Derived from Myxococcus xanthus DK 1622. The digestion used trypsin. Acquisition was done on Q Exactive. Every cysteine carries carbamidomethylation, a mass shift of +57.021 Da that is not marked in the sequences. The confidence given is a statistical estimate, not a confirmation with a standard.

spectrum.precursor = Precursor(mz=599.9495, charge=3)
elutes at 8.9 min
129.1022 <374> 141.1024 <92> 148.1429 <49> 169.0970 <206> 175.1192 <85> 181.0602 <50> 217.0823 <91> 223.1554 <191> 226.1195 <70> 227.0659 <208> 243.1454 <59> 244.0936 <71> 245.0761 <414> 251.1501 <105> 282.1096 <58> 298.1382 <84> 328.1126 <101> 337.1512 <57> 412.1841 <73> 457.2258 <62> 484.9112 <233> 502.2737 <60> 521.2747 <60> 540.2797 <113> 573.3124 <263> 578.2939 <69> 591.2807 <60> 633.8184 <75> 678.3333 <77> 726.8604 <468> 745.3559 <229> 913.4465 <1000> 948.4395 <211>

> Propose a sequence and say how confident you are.
EDTPAENKPAGDAAQQR (confidence 99%)

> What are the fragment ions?
175.1192 = y1; 502.2737 = y4; 573.3124 = y5; 745.3559 = y7; 913.4465 = y9; 457.2258 = y9++; 521.2747 = y10++; 578.2939 = y11++; 678.3333 = y13++; 726.8604 = y14++; 484.9112 = y14+++; 245.0761 = b2; 633.8184 = y12-H2O++; 227.0659 = b2-H2O; 328.1126 = b3-H2O; 217.0823 = a2; 141.1024 = internal PA-CO; 169.0970 = internal PA; 226.1195 = internal PAG; 243.1454 = internal NK; 244.0936 = internal EN; 298.1382 = internal PAE; 412.1841 = internal PAEN; 540.2797 = internal PAENK